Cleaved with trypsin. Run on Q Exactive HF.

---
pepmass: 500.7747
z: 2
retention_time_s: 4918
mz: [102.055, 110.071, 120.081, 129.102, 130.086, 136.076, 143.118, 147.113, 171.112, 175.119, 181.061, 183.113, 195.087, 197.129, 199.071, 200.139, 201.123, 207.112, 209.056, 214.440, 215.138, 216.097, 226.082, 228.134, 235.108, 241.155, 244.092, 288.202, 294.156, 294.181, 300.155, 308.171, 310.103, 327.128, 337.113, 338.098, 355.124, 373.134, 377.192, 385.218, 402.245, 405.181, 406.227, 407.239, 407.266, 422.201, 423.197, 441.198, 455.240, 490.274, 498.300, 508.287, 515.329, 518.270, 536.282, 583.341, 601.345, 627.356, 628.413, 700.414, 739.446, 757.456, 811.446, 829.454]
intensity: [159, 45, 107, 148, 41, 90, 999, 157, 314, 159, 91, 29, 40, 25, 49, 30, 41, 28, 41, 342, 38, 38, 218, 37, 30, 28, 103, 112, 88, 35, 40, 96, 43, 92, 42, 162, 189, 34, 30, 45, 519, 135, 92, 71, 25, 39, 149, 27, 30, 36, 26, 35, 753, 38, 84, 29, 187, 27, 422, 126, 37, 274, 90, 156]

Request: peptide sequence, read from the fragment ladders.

The precursor sits at m/z 500.7747 with charge 2+, so the neutral mass is 999.535 Da.

With water plus a proton (19.018) as the starting point, the y ladder from the C-terminus reads:
y1 175.119: +156.101 = R
y2 288.202: +113.083 = L/I
y3 402.245: +114.043 = N
y4 515.329: +113.084 = L/I
y5 628.413: +113.084 = L/I
y6 757.456: +129.043 = E
The gap from the last y ion to the whole peptide (MH+) is 243.09, which corresponds to maybe D + Q, or E + N, or G + W; order not shown

b series, N-terminal end first, starting from the mass of a proton (1.007):
b2 244.092: +243.085 = maybe D + Q, or E + N, or G + W; order not shown
b3 373.134: +129.042 = E

The steps fix (243.085 Da)ELLNLR, where a mass stands for residues that they leave open. Leu and Ile weigh the same, so both are written L.

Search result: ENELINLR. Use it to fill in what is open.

- EN: calculated 243.086, observed 243.085
Peptide mass: 999.535 Da (calculated).

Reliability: 0.99
Annotation:
ion	m/z
a1	102.055
y1	175.119
a2	216.097
b2-H2O	226.082
b2	244.092
y2	288.202
b3-H2O	355.124
b3	373.134
y3-NH3	385.218
y3	402.245
y4-NH3	498.300
y4	515.329
y5	628.413
y6-H2O	739.446
y6	757.456
Probable co-eluting peptide: GIEVGHIFK (2+), giving y1 147.113, b2 171.112, y2 294.181, b3 300.155, y3 407.266, y5 601.345, y6 700.414, y7 829.454